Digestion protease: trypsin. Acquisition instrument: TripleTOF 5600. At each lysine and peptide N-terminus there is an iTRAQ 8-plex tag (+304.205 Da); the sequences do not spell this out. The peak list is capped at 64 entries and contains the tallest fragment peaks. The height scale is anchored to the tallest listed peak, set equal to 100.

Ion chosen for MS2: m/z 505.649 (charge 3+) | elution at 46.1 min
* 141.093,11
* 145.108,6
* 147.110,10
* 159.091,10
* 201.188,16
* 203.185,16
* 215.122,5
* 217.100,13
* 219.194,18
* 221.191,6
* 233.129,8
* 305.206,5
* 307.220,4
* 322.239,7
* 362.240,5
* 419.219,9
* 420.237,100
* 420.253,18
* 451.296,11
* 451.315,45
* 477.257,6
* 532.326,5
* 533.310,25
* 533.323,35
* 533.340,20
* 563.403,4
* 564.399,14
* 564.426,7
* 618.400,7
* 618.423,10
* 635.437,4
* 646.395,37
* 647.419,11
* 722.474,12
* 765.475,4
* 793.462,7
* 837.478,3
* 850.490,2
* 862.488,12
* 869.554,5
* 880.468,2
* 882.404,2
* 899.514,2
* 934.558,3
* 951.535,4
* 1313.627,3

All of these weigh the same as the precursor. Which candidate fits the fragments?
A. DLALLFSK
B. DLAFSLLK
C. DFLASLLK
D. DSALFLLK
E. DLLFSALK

Option: E; peptide: DLLFSALK. b and y ions matched in the spectrum: 3 for A, 5 for B, 4 for C, 4 for D and 10 for E.

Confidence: 0.99
Fragment assignments: 305.206 cleaved tag, 420.237 b1, 451.315 y1, 533.323 b2, 564.399 y2, 618.423 a3, 635.437 y3, 646.395 b3, 722.474 y4, 765.475 a4, 793.462 b4, 862.488 b5-H2O, 869.554 y5, 951.535 b6